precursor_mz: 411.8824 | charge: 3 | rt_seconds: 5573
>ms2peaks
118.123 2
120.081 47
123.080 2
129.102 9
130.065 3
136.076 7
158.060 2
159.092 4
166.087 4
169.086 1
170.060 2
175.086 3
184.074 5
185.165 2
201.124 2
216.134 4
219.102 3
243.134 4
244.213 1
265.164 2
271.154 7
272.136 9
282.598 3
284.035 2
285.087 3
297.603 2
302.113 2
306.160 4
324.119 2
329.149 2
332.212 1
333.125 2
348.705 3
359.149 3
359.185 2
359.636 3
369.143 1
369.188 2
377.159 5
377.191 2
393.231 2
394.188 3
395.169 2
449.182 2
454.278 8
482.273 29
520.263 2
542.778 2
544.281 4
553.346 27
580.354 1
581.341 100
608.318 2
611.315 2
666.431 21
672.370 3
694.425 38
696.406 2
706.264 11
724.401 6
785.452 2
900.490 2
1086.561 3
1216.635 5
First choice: FWDIKSKYF - secure, 99%
Modified residues: none
Monoisotopic mass: 1232.6230 Da
Share of listed intensity explained: 19%
Bond coverage: 7 of 8
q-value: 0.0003
Species: Homo sapiens
Observed mass: 1232.625 Da
Residues the ladder does not order: S6-K7
Peak labels: 120.08 [imm F], 136.08 [imm Y], 306.16 [a2+], 544.28 [y4+], 166.09 [y1+], 159.09 [imm W], 1086.56 [y8+], 672.37 [y5+], 393.23 [y6++], 449.18 [b3+], 785.45 [y6+], 329.15 [y2+], 900.49 [y7+]

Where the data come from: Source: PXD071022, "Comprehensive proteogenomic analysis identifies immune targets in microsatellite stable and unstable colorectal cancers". Species sampled: Homo sapiens. Sample details: material: primary tumor tissue (large intestine); clinical group: colorectal adenocarcinoma; extract: HLA class I peptides (W6/32 immunoprecipitation). Keep in mind that nobody digested this sample with a protease before measuring it. The measurements were made on Orbitrap Ascend.